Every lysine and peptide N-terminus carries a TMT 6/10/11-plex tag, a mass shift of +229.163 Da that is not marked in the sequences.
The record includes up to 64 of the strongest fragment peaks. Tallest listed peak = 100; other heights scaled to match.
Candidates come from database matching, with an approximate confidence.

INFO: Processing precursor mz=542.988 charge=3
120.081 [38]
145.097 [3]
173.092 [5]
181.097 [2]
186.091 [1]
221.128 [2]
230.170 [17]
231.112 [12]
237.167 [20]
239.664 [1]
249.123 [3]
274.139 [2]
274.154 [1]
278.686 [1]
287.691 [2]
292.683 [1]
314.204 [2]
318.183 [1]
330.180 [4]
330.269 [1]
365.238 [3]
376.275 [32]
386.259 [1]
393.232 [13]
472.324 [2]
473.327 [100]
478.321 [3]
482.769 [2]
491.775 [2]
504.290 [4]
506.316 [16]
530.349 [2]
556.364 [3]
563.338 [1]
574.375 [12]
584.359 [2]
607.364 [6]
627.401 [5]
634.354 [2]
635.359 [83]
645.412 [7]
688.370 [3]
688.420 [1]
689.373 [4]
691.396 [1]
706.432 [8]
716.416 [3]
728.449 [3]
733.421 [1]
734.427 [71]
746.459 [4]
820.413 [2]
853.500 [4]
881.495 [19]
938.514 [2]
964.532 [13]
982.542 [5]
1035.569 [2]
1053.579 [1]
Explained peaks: 376.275 [y1 +K], 473.327 [y2 +P], 237.167 [y2++], 574.375 [y3 +T], 287.691 [y3++], 645.412 [y4 +A], 746.459 [y5 +T], 393.232 [b1 +Y], 506.316 [b2 +I], 635.359 [b3 +E], 734.427 [b4 +V], 881.495 [b5 +F], 982.542 [b6 +T], 1053.579 [b7 +A], 556.364 [y3-H2O], 278.686 [y3-H2O++], 627.401 [y4-H2O], 314.204 [y4-H2O++], 728.449 [y5-H2O], 716.416 [b4-H2O], 964.532 [b6-H2O], 1035.569 [b7-H2O], 365.238 [a1], 478.321 [a2], 607.364 [a3], 706.432 [a4], 853.500 [a5], 145.097 [int TA-CO], 173.092 [int TA], 221.128 [int FT-CO], 231.112 [int FT-H2O], 249.123 [int FT], 274.139 [int TAT], 120.081 [Imm-F], 230.170 [whole tag]
Best match: YIEVFTATPK, probability 99%
Elemental formula: C72[13C]8H125N13[15N]2O20; Backbone bonds with an ion: 9 of 9; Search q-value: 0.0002; Protein: Glorund, isoform D (glo, A0ACD4DAT6); Location: 121-130; Taxon: Drosophila melanogaster; Precursor neutral mass: 1625.942 Da

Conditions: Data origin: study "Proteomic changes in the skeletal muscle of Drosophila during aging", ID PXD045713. Derived from Drosophila melanogaster. Experimental condition: run type: fraction series; strain: w1118; material: thorax (skeletal muscle), male; mixed conditions: age 1 week and 8 weeks; fraction: 5. Proteolysis: trypsin. Note that the data were acquired on Orbitrap Fusion with HCD fragmentation.